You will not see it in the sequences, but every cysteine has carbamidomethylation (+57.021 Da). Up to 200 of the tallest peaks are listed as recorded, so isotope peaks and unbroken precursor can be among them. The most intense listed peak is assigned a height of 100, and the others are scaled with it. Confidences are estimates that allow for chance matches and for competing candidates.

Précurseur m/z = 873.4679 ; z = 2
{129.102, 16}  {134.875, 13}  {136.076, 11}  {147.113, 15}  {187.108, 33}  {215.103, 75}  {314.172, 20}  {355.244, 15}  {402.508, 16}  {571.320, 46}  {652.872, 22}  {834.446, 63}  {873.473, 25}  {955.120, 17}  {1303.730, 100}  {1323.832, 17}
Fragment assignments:
129.102	y1-H2O
136.076	imm(Y)
147.113	y1
187.108	a2
215.103	b2
314.172	b3
834.446	y6
873.473	precursor 2+
1303.730	y10
Candidate peptides: {"DVVEPMLKPQWYIK": "90%"}
Mods: none
Cleavages seen: 5 of 13
Measured neutral mass: 1744.921 Da
Residues the ladder does not order: D1-V2, P5-K8, P9-I13

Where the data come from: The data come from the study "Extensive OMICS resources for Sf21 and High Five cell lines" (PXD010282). Species in the dataset: Spodoptera frugiperda and Trichoplusia ni. Conditions of this sample: strain: High Five; material: cells; extract: tryptic peptides, high pH reversed-phase prefractionated; method: MaxQuant Andromeda peak list, HCD FTMS. The peptides result from digestion with trypsin. Note that fragments of known charge are reported as if singly charged.